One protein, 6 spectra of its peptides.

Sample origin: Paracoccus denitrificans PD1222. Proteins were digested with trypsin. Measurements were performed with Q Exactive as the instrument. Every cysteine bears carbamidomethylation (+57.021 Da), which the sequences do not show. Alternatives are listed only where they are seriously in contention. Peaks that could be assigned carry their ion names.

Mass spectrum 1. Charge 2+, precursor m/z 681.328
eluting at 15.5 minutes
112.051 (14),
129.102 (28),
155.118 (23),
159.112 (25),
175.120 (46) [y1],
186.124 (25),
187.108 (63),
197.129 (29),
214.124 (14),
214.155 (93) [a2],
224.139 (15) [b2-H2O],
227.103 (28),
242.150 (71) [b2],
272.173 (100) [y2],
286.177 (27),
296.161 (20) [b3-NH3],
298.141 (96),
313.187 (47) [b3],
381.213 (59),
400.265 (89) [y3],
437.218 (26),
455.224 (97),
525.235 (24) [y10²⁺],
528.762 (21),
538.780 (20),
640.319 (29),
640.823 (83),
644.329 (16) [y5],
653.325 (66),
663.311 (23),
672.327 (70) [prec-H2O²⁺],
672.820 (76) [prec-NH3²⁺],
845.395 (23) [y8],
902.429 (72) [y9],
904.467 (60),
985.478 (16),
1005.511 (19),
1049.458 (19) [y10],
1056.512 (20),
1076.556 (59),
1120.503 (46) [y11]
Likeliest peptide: QLAM[Oxidation]GGGSEDKPR
Reliability: 99%

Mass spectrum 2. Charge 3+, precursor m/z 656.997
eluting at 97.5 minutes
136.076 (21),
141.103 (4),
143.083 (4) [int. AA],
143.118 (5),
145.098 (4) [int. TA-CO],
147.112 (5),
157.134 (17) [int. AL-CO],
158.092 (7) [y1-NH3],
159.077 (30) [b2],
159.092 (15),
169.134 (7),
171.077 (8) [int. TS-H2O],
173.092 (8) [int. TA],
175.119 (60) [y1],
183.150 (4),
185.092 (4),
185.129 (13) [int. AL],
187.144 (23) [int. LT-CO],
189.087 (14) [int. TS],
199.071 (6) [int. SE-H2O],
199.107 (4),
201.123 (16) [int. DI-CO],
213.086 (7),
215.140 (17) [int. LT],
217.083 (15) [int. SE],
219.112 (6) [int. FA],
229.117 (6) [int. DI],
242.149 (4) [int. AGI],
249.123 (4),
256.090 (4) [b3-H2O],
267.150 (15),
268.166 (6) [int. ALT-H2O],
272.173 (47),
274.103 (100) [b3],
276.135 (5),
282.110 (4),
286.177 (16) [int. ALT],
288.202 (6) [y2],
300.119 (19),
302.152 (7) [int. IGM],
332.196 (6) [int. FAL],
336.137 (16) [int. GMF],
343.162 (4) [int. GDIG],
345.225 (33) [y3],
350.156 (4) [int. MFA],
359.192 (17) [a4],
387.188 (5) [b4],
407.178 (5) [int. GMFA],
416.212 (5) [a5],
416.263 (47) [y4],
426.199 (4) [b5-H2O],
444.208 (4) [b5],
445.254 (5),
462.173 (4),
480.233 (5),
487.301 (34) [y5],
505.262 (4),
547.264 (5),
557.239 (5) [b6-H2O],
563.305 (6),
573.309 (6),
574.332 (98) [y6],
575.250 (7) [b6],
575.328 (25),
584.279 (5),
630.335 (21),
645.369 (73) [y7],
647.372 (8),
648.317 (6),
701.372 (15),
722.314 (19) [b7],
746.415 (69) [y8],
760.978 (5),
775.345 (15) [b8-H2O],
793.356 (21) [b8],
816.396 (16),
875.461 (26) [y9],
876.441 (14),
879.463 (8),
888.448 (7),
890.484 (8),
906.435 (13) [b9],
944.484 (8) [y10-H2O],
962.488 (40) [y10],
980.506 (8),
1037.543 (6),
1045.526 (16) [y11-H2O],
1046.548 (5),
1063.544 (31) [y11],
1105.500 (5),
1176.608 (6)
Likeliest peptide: TGDIGMFALTSETASAAGIR
Reliability: 99%

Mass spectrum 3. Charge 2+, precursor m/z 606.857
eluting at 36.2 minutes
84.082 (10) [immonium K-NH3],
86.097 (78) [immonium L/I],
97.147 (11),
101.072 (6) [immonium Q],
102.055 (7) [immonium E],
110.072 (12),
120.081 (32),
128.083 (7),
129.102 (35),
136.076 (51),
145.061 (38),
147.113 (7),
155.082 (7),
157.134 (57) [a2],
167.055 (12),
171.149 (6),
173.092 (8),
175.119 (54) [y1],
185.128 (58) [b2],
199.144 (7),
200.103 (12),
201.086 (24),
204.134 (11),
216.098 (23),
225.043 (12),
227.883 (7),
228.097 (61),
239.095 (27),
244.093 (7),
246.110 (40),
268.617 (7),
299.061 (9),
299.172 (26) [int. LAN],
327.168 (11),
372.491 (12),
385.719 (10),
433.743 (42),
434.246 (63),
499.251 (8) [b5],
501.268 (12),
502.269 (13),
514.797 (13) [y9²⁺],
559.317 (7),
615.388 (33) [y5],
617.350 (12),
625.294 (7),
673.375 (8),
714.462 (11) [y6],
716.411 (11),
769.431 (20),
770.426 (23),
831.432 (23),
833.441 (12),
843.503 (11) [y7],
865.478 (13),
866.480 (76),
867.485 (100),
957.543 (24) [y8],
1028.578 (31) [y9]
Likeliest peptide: ALANEVAQLKR
Reliability: 99%

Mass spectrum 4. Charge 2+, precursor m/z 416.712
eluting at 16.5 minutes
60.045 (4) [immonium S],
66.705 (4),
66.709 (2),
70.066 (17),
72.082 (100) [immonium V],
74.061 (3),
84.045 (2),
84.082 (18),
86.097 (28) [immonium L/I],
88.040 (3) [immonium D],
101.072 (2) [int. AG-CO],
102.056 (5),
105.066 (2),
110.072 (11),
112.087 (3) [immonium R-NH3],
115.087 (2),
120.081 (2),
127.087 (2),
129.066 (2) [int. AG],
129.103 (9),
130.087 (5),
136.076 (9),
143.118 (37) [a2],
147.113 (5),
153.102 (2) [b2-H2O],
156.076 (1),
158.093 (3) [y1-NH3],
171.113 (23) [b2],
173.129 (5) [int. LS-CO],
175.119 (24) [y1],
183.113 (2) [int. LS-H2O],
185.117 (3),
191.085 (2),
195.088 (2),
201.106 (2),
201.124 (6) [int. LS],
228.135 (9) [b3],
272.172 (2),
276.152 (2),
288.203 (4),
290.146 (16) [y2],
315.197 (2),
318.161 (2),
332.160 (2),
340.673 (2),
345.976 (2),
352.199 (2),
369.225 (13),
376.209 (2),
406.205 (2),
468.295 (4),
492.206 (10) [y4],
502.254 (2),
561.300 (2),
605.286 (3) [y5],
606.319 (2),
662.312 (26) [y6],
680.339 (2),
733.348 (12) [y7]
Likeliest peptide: VAGLSDDR
Reliability: 99%

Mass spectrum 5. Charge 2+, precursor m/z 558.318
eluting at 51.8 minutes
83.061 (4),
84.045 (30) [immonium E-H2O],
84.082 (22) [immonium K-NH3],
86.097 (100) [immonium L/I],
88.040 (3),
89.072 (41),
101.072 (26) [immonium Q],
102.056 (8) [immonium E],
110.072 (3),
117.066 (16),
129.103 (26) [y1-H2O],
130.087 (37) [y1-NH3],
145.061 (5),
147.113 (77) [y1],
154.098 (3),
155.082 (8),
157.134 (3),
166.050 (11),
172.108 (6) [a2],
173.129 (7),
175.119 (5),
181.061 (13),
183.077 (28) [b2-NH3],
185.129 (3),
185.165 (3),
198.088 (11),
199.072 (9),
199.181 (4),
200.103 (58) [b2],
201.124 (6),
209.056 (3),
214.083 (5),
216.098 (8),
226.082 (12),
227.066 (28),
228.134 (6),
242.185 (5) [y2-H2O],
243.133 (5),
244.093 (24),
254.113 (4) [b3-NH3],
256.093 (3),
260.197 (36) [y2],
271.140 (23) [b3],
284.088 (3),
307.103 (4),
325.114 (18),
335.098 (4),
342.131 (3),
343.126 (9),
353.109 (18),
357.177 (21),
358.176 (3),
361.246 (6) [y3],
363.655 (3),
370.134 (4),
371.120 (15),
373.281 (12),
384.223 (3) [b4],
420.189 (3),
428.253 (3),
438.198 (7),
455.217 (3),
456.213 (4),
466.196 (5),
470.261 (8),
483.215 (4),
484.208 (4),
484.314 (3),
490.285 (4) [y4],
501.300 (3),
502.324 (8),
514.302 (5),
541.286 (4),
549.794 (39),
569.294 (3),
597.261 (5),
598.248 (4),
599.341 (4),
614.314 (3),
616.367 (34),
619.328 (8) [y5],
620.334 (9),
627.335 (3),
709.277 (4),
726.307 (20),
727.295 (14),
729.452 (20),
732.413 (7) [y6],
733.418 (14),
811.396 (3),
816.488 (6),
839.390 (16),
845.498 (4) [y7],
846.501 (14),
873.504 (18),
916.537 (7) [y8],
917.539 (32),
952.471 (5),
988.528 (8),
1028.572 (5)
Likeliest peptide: AQALIEETLK
Reliability: 99%
Probably mixed in: QDGSLNELIK [z=2] - b2 244.093, y3 373.281, y4 502.324, y5 616.367, y6 729.452, y7 816.488, y8 873.504, y9 988.528

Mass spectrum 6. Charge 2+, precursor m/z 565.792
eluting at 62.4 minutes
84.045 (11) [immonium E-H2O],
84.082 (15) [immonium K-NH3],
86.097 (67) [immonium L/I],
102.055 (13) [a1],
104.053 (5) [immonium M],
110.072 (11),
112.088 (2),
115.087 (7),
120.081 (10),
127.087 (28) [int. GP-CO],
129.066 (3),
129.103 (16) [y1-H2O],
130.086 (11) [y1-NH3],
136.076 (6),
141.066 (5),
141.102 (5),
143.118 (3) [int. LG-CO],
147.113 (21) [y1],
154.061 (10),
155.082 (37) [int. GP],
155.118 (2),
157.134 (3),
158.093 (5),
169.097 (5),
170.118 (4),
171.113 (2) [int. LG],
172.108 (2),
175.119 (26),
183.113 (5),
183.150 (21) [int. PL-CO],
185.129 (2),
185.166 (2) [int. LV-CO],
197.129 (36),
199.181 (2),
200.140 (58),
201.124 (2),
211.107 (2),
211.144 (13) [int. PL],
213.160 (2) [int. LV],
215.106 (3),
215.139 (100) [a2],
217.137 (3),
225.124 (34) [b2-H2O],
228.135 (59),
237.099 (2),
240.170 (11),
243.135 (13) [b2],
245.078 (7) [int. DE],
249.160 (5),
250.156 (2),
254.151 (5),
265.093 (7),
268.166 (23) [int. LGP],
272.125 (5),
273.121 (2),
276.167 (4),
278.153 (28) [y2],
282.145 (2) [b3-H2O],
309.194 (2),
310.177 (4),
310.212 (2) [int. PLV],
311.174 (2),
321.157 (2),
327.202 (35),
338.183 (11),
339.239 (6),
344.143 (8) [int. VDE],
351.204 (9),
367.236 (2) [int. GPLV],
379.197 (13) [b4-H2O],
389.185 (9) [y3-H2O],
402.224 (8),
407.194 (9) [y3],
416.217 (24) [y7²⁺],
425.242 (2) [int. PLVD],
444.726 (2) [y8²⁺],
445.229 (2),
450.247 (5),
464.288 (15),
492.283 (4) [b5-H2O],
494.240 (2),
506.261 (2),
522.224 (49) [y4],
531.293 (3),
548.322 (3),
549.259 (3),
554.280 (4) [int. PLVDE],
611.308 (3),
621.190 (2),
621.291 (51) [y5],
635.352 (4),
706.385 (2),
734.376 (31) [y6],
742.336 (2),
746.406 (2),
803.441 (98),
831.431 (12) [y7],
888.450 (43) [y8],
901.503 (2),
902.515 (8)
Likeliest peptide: ELGPLVDEMK
Reliability: 99%
Probably mixed in: NLVPASPYLR [z=2] - y1 175.119, b2 228.135, b3 327.202, y4 548.322, y5 635.352, y6 706.385, y7 803.441, y8 902.515

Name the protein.
Alanine--tRNA ligase (alaS, A1AZL6).

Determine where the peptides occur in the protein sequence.
VAGLSDDR (143-150), AQALIEETLK (344-353), TGDIGMFALTSETASAAGIR (685-704), ALANEVAQLKR (752-762), QLAMGGGSEDKPR (763-775), ELGPLVDEMK (794-803).

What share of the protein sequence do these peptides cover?
8% of the protein: 72 of 885 residues.